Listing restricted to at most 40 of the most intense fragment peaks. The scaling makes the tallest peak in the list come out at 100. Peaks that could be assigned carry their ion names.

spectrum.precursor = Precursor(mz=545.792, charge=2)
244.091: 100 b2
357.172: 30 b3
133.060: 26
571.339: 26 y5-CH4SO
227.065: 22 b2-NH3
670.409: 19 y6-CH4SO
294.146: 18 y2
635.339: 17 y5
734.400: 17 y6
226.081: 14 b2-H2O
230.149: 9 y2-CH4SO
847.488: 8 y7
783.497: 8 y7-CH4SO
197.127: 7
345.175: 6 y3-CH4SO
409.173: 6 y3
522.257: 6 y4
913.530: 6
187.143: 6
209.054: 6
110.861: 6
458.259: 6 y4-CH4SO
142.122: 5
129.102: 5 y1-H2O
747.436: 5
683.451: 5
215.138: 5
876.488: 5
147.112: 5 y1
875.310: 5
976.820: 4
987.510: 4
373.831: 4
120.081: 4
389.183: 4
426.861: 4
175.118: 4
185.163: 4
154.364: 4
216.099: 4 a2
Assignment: DQLVILDM(ox)K
Confidence: 0.99
Modified residues: oxidation on M8; Molecular formula: C47H83N11O16S; Monoisotopic mass: 1089.5740 Da; Protein's organism: Homo sapiens

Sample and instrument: The sample analysed here came from Homo sapiens. Fragmentation method: HCD.